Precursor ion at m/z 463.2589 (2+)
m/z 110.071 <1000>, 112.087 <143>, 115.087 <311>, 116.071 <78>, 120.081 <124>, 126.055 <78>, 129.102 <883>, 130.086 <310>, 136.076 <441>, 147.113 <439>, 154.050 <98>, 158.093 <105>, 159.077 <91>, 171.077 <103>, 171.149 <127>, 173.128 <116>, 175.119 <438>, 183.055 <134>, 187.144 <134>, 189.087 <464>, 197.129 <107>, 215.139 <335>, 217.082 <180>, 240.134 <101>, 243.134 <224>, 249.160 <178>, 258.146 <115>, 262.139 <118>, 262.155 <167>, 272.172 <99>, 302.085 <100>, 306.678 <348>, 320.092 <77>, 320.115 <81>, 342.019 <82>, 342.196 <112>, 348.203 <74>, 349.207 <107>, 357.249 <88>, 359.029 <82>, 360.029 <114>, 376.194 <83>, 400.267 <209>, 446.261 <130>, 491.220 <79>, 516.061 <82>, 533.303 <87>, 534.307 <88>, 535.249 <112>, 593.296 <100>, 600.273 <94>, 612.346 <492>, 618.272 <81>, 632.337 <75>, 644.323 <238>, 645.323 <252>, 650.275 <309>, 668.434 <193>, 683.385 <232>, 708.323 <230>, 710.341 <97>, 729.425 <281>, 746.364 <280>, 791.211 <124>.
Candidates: {"ELAPDKPR": "99%"}
Elemental formula: C40H68N12O13; Monoisotopic mass: 924.5029 Da; Precursor error: +0.4 ppm; Explained intensity: 22%; Cleavages seen: 5 of 7; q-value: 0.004; Neutral mass: 924.503 Da; Specificity: one end was not made by the enzyme; Residues whose order the peaks leave open: E1-L2, P4-D5
Assignments: 112.09 = immonium R-NH3, 158.09 = y1-NH3, 175.12 = y1, 215.14 = a2, 243.13 = b2, 272.17 = y2, 306.68 = y5^2+, 342.20 = y6^2+, 400.27 = y3, 612.35 = y5, 683.39 = y6

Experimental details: For digestion, trypsin was used. Recorded with HCD fragmentation (instrument: Orbitrap Exploris 480).